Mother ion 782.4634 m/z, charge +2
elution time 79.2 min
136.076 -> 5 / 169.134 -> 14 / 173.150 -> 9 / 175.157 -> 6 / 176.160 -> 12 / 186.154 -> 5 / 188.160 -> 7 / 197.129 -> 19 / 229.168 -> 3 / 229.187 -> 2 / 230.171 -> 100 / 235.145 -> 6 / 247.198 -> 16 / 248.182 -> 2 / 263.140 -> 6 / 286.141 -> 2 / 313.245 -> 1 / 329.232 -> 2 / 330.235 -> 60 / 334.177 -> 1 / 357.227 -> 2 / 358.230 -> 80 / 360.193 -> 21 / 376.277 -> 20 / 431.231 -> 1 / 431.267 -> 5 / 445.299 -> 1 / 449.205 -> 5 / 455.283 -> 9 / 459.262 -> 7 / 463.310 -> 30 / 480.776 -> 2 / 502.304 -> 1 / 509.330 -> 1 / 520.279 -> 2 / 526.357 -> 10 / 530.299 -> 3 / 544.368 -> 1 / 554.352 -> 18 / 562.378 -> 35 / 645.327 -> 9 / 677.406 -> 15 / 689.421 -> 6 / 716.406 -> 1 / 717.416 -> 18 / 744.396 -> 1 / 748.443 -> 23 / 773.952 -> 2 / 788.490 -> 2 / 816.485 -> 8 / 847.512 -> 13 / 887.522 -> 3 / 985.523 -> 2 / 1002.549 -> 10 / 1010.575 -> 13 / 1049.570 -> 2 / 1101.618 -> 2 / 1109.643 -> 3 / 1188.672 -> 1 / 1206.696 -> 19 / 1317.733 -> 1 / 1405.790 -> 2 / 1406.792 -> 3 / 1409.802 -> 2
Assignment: (+229.16)-QPVYVADVSK(+229.16)
Match probability: 99%
PTMs: a TMT 6/10/11-plex tag on the N-terminus and a TMT 6/10/11-plex tag on K10
Theoretical neutral mass: 1562.9074 Da
Precursor mass error: +3.1 ppm
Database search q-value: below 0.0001
From protein: NADH dehydrogenase [ubiquinone] 1 alpha subcomplex subunit 9, mitochondrial (Ndufa9, Q9DC69)
Organism: Mus musculus
Neutral mass: 1562.912 Da
Stretches of unproven order: none
Fragment assignments: 230.17 = intact tag, 358.23 = b1, 330.24 = a1, 562.38 = y3, 463.31 = y2, 748.44 = y5, 360.19 = int PVY, 376.28 = y1, 1206.70 = y9, 197.13 = int PV, 554.35 = b3, 717.42 = b4, 677.41 = y4, 169.13 = int PV-CO, 847.51 = y6, 1010.58 = y7, 1002.55 = b7, 526.36 = a3, 455.28 = b2, 645.33 = int PVYVAD, 816.49 = b5, 459.26 = int PVYV, 235.15 = int VY-CO, 689.42 = a4, 263.14 = int VY, 136.08 = Y immonium, 449.21 = int YVAD, 530.30 = int PVYVA, 1109.64 = y8, 887.52 = b6, 1101.62 = b8, 286.14 = int VAD, 788.49 = a5, 773.95 = parent-NH3²⁺, 985.52 = b7-NH3, 334.18 = int YVA, 445.30 = y2-H2O, 544.37 = y3-H2O

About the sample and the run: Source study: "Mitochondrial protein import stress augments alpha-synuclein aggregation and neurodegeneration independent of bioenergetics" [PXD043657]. Organism of origin: Mus musculus. Sample details: material: spinal cord, Triton X-100 insoluble fraction; extract: 0.5% Triton X-100 insoluble fraction. The protease used was trypsin. Data were collected on Orbitrap Fusion Lumos.